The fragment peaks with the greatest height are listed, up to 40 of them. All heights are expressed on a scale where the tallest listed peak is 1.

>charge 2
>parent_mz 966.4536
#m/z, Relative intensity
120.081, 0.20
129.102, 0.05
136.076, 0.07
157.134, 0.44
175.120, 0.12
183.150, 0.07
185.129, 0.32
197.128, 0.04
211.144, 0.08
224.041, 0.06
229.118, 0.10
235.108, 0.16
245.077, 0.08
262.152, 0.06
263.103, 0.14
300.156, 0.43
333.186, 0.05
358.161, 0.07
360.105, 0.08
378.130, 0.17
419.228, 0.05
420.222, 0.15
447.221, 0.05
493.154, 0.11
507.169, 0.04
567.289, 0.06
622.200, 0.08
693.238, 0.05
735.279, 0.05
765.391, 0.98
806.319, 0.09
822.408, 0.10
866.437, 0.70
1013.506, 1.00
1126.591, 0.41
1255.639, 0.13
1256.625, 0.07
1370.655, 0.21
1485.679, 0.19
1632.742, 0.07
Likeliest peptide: AIDFDDELFTPTFSASR
Certainty: 0.99
Other possibilities: none
Modifications: none | Explained intensity: 90% | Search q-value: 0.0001 | Protein match: Citrate synthase 1 (citA, P39119) | Protein positions: 316-332
Annotated peaks: 120.081 is immonium F, 157.134 is a2, 175.120 is y1, 185.129 is b2, 229.118 is int ID, 235.108 is int FS, 245.077 is int DE, 262.152 is y2, 263.103 is int DF, 300.156 is b3, 333.186 is y3, 358.161 is int DEL, 360.105 is int DDE, 378.130 is int DFD, 419.228 is a4, 420.222 is y4, 447.221 is b4, 493.154 is int DFDD, 507.169 is int FDDE, 567.289 is y5, 765.391 is y7, 806.319 is b7, 866.437 is y8, 1013.506 is y9, 1126.591 is y10, 1255.639 is y11, 1370.655 is y12, 1485.679 is y13, 1632.742 is y14

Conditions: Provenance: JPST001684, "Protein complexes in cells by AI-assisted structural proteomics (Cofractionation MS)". The sample material stems from Bacillus subtilis subsp. subtilis str. 168. The sample was digested using trypsin. Data acquired on Q Exactive.